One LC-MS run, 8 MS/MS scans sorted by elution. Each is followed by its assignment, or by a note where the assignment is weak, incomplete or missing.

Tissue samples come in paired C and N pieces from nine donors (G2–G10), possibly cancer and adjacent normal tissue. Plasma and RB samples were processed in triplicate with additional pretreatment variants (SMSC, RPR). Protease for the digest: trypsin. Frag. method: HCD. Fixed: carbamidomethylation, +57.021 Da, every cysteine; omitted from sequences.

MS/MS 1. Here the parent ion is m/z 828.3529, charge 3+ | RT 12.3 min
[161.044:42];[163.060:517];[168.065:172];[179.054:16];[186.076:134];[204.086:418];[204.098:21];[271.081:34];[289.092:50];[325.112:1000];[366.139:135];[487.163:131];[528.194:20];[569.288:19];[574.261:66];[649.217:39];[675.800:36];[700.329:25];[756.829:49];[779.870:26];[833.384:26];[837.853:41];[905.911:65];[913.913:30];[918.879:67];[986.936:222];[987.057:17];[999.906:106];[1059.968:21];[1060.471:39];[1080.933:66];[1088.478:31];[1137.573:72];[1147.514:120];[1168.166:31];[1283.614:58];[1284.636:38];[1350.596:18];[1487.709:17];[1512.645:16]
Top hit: unknown
Measured neutral mass: 2482.037 Da

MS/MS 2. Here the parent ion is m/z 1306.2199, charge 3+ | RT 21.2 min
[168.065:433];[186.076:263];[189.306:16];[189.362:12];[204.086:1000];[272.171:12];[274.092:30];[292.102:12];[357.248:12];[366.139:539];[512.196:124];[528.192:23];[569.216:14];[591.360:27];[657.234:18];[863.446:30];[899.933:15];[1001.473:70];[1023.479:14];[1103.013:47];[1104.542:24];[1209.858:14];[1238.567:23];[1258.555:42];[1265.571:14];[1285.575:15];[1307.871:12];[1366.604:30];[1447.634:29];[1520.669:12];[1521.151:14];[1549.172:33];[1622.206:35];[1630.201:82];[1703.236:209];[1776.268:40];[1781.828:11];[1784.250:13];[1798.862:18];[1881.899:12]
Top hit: AIYNVSQCPGHQATPR plus an N-glycan near 2118 Da; its composition is open
ID confidence: probable
Measured neutral mass: 3915.638 Da
Fragment matches: oxonium HexNAc-2H2O = 168.065; oxonium HexNAc-H2O = 186.076; oxonium HexNAc = 204.086; y2 = 272.171; oxonium HexHexNAc = 366.139; oxonium HexHexNAcFuc = 512.196; oxonium Hex2HexNAc = 528.192; y8 = 863.446; Y0++ = 899.933; Y1++ = 1001.473; y9 = 1023.479; Y2++ = 1103.013; y11 = 1238.567; Y0 = 1798.862

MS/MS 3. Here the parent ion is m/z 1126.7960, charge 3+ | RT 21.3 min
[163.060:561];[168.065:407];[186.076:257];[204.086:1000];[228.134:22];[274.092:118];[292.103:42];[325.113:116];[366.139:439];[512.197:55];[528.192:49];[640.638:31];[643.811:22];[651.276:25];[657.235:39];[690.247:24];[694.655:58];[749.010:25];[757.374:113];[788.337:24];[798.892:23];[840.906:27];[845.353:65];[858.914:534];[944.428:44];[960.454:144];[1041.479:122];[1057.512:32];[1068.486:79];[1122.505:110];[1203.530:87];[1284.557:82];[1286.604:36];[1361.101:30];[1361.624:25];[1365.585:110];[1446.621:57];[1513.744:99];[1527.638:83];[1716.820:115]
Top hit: NITQIVGHSGCEAK carrying about 1865 Da of N-glycan of unsettled composition
ID confidence: probable
Measured neutral mass: 3377.366 Da
Fragment matches: oxonium HexNAc-2H2O = 168.065; oxonium HexNAc-H2O = 186.076; oxonium HexNAc = 204.086; b2 = 228.134; oxonium HexHexNAc = 366.139; oxonium Hex2HexNAc = 528.192; Y2+++ = 640.638; y12++ = 643.811; y6 = 651.276; Y3+++ = 694.655; Y0++ = 757.374; y7 = 788.337; y8 = 845.353; Y1++ = 858.914; y9 = 944.428; Y2++ = 960.454; Y3++ = 1041.479; y10 = 1057.512; Y4++ = 1122.505; Y5++ = 1203.530; y12 = 1286.604; Y0 = 1513.744; Y1 = 1716.820

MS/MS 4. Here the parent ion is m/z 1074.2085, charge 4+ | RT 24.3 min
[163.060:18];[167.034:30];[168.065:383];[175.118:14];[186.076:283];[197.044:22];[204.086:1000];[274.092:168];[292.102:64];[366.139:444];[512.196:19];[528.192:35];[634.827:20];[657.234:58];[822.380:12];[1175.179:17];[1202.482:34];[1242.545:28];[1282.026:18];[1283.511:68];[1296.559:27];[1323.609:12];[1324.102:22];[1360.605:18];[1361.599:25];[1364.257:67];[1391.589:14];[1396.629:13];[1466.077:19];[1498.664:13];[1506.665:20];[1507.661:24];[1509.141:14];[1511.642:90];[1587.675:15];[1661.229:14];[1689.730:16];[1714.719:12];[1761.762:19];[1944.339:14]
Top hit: no peptide assigned
Measured neutral mass: 4292.805 Da

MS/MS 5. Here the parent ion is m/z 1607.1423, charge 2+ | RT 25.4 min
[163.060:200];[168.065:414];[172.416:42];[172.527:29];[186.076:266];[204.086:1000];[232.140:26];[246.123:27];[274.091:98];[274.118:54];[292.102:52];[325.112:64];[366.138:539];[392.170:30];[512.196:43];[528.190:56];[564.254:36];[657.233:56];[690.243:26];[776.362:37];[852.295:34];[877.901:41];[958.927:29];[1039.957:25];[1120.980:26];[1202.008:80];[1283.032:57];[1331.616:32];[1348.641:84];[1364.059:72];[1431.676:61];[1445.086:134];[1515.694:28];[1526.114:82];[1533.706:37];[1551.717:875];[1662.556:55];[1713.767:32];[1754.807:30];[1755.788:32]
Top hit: SWVQGNLTACGR with an N-glycan of about 1865 Da, composition not settled
ID confidence: probable
Measured neutral mass: 3212.270 Da
Fragment matches: oxonium HexNAc-2H2O = 168.065; oxonium HexNAc-H2O = 186.076; oxonium HexNAc = 204.086; y2 = 232.140; a2 = 246.123; b2 = 274.118; oxonium HexHexNAc = 366.138; y3 = 392.170; oxonium Hex2HexNAc = 528.190; y5 = 564.254; Y1++ = 776.362; Y2++ = 877.901; Y3++ = 958.927; Y4++ = 1039.957; Y5++ = 1120.980; Y0 = 1348.641; Y1 = 1551.717; Y2 = 1754.807

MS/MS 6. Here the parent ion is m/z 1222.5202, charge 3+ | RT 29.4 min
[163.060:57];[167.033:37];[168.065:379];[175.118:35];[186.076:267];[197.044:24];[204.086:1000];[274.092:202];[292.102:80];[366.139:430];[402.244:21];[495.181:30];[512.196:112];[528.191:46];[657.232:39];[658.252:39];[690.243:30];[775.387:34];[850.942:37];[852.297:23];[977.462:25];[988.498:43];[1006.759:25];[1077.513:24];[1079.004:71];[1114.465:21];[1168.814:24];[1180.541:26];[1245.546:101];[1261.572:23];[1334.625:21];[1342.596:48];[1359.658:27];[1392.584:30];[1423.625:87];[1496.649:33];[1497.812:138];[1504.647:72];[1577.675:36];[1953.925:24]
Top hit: YQTLNCSVNVNCVNIR with an N-glycan of about 1712 Da, composition not settled
ID confidence: probable
Measured neutral mass: 3664.539 Da
Fragment matches: oxonium HexNAc-2H2O = 168.065; y1 = 175.118; oxonium HexNAc-H2O = 186.076; oxonium HexNAc = 204.086; oxonium HexHexNAc = 366.139; y3 = 402.244; oxonium HexHexNAcFuc = 512.196; oxonium Hex2HexNAc = 528.191; y6 = 775.387; Y0++ = 977.462; y8 = 988.498; Y1++ = 1079.004; Y2++ = 1180.541; Y3++ = 1261.572; y11 = 1334.625; Y4++ = 1342.596; Y5++ = 1423.625; Y0 = 1953.925

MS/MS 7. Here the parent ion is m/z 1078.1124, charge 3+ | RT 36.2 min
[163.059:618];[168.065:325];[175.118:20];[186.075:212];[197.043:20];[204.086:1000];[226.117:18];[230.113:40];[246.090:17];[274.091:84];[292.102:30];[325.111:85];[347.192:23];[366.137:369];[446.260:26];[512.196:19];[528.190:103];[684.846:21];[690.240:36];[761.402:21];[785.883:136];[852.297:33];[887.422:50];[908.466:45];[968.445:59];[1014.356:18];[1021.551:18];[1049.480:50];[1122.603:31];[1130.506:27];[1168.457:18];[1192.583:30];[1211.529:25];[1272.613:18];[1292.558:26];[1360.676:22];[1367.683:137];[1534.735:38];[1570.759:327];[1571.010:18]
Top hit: NMTLFSDLVAEK with an N-glycan of about 1865 Da, composition not settled
ID confidence: probable
Measured neutral mass: 3231.315 Da
Fragment matches: oxonium HexNAc-2H2O = 168.065; oxonium HexNAc-H2O = 186.075; oxonium HexNAc = 204.086; b2 = 246.090; y3 = 347.192; oxonium HexHexNAc = 366.137; y4 = 446.260; oxonium Hex2HexNAc = 528.190; y7 = 761.402; Y1++ = 785.883; Y2++ = 887.422; y8 = 908.466; Y3++ = 968.445; y9 = 1021.551; Y4++ = 1049.480; y10 = 1122.603; Y5++ = 1130.506; Y0 = 1367.683; Y1 = 1570.759

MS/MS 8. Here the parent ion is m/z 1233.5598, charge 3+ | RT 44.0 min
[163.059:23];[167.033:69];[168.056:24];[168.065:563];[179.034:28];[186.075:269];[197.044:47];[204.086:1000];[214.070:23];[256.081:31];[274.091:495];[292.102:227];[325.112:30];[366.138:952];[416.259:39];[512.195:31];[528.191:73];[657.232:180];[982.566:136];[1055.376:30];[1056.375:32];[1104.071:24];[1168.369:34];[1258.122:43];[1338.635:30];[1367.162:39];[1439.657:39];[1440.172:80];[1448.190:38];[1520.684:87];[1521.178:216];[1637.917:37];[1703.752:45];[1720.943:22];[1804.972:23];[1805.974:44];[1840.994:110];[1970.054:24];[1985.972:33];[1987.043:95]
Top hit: unidentified
Measured neutral mass: 3697.658 Da